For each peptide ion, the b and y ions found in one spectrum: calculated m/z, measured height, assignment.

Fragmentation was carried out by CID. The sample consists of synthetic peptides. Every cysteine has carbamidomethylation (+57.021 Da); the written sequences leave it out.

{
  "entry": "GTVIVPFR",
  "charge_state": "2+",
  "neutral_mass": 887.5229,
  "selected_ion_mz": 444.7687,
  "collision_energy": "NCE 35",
  "mass_to_charge": [831.509,730.461,714.419,631.393,567.350,518.309,470.297,419.240,416.258,371.229,365.734,322.187,316.200,258.145,175.119,159.076],
  "int": [1,14,1,90,1,100,62,91,1,55,64,1,1,17,1,3],
  "label": ["y7","y6","b7","y5","b6","y4","b5","y3","y7++","b4","y6++","y2","y5++","b3","y1","b2"]
}

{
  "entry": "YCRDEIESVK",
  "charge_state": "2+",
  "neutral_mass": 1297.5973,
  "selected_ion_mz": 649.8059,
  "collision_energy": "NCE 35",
  "mass_to_charge": [1152.499,1135.541,1053.431,975.511,966.399,837.356,819.409,724.272,704.383,595.229,576.753,575.340,568.274,527.219,488.259,483.703,480.202,462.256,419.182,410.208,352.695,333.213,324.101,288.174,246.181],
  "int": [86,8,49,5,100,32,14,41,21,41,9,31,9,11,3,5,9,15,4,1,1,39,3,1,8],
  "label": ["b9","y9","b8","y8","b7","b6","y7","b5","y6","b4","b9++","y5","y9++","b8++","y8++","b7++","b3","y4","b6++","y7++","y6++","y3","b2","y5++","y2"]
}

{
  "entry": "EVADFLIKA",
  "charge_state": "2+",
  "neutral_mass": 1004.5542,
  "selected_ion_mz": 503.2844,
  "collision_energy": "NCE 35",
  "mass_to_charge": [916.514,876.519,788.419,777.451,706.413,675.335,591.386,562.251,458.761,444.318,438.763,415.182,389.229,353.710,331.234,300.155,296.197,229.118,218.150],
  "int": [1,1,31,35,23,4,33,1,19,42,1,1,15,1,38,1,1,8,100],
  "label": ["b8","y8","b7","y7","y6","b6","y5","b5","b8++","y4","y8++","b4","y7++","y6++","y3","b3","y5++","b2","y2"]
}

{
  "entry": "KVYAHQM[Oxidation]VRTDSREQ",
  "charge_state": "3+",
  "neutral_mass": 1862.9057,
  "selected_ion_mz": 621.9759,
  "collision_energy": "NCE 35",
  "mass_to_charge": [1230.641,1137.532,990.496,973.492,891.428,874.424,868.413,818.878,794.904,737.347,735.327,727.389,701.828,673.338,634.279,633.299,599.330,569.269,565.300,519.252,495.752,487.250,462.271,446.218,437.716,432.220,391.234,368.167,364.198,300.169,276.119,260.130,228.171,216.614],
  "int": [1,1,1,1,1,2,39,100,2,25,1,1,26,22,5,5,5,2,2,28,2,1,3,1,1,1,1,1,1,1,1,1,2,1],
  "label": ["b10","y9","y8","b8","y7","b7","y14++","y13++","b13++","y12++","y6","b6","y11++","b11++","y5","y10++","b5","y9++","b9++","y4","y8++","b8++","b4","y7++","b7++","y3","b3","y6++","b6++","b5++","y2","y4++","b2","y3++"]
}

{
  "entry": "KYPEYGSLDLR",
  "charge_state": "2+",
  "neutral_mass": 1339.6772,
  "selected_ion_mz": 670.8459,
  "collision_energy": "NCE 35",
  "mass_to_charge": [1212.589,1166.573,1053.489,1049.526,952.473,938.462,825.378,823.431,738.346,681.324,660.367,606.798,603.346,527.248,525.267,518.261,516.314,476.740,469.735,413.193,412.219,403.230,389.218,341.166,302.177,292.166,288.203],
  "int": [12,1,67,100,4,1,1,14,1,1,9,56,2,1,32,2,2,1,1,1,1,1,1,1,1,14,60],
  "label": ["y10","b10","b9","y9","y8","b8","b7","y7","b6","b5","y6","y10++","y5","b9++","y9++","b4","y4","y8++","b8++","b7++","y7++","y3","b3","b5++","y5++","b2","y2"]
}

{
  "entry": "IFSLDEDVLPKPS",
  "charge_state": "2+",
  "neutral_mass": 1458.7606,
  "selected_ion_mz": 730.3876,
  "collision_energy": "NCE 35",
  "mass_to_charge": [1354.725,1346.684,1257.672,1199.615,1129.578,1112.583,1032.525,999.499,919.441,884.472,820.372,755.430,705.345,677.866,640.403,629.340,600.311,576.303,541.334,500.253,461.276,428.250,378.219,348.192,331.198,261.160,203.103],
  "int": [1,1,15,38,5,7,88,21,38,12,6,12,3,8,9,1,3,5,63,1,1,100,1,4,9,5,1],
  "label": ["b12","y12","b11","y11","b10","y10","b9","y9","b8","y8","b7","y7","b6","b12++","y6","b11++","y11++","b5","y5","y9++","b4","y4","y7++","b3","y3","b2","y2"]
}